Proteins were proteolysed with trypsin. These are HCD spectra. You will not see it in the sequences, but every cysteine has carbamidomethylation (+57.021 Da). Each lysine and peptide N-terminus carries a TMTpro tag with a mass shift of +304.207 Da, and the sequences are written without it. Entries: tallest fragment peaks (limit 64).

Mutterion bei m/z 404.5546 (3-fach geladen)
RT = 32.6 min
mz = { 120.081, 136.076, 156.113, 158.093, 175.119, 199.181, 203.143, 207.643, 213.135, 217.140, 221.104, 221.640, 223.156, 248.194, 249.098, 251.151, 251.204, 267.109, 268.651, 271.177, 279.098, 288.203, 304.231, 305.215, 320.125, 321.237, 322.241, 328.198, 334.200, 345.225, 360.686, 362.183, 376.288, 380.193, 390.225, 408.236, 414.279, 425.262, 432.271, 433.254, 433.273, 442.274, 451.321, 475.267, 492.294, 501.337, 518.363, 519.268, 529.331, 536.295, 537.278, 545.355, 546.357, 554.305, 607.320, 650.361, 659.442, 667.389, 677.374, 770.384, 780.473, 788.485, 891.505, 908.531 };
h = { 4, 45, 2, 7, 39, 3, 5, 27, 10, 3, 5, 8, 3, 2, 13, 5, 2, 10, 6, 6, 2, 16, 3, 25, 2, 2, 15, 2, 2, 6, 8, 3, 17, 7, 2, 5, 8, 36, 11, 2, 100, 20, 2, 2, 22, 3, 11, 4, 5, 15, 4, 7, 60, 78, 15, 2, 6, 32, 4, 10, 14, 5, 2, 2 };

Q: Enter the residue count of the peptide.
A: It contains 7 residues.

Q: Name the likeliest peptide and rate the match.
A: HYDFGLR
Posterior probability: 0.99

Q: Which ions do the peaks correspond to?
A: 120.081: F immonium; 136.076: Y immonium; 158.093: y1-NH3; 175.119: y1; 221.640: b1++; 271.177: y2-NH3; 288.203: y2; 305.215: tag ion; 320.125: int(DFG); 328.198: y3-NH3; 345.225: y3; 360.686: b3++; 414.279: a1; 442.274: b1; 475.267: y4-NH3; 492.294: y4; 519.268: b6++; 607.320: y5; 770.384: y6

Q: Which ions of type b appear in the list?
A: b1, b3 and b6.

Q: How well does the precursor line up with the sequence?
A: The mass error is 0.0 ppm, as the calculated m/z is 404.5546.